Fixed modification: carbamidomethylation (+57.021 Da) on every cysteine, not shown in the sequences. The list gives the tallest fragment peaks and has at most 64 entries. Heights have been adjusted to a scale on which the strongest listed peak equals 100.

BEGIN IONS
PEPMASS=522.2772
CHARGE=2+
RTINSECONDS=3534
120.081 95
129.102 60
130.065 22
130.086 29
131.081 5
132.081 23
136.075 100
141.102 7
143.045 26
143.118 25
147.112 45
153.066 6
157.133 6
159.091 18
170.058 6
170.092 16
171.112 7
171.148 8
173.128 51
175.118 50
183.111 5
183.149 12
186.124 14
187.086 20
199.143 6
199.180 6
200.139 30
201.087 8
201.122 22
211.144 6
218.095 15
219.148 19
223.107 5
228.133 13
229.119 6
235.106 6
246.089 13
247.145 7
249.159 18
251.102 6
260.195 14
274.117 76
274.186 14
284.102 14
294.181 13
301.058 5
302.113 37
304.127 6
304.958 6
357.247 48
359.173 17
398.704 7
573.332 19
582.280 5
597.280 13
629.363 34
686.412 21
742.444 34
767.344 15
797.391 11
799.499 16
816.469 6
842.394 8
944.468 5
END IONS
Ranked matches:
1. DWLSGQPLK 0.99
Mods: none | Molecular formula: C48H74N12O14 | Matched intensity: 32% | Protein: Ankyrin repeat domain-containing protein 11 (Ankrd11, E9Q4F7) | Protein positions: 1662-1670 | Species: Mus musculus | Measured neutral mass: 1042.540 Da | Order not fixed by the main ion series: D1-W2, S4-Q6
Interpreted peaks: 129.10 y1-H2O+; 130.09 y1-NH3+; 147.11 y1+; 159.09 immonium W; 260.20 y2+; 274.12 a2+; 284.10 b2-H2O+; 302.11 b2+; 357.25 y3+; 629.36 y6+; 742.44 y7+

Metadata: organism=Mus musculus. Conditions of this sample: material: male germ cells; fraction: fraction 3. Proteins were subjected to digestion with trypsin. MS/MS on Q Exactive HF, fragmentation by HCD.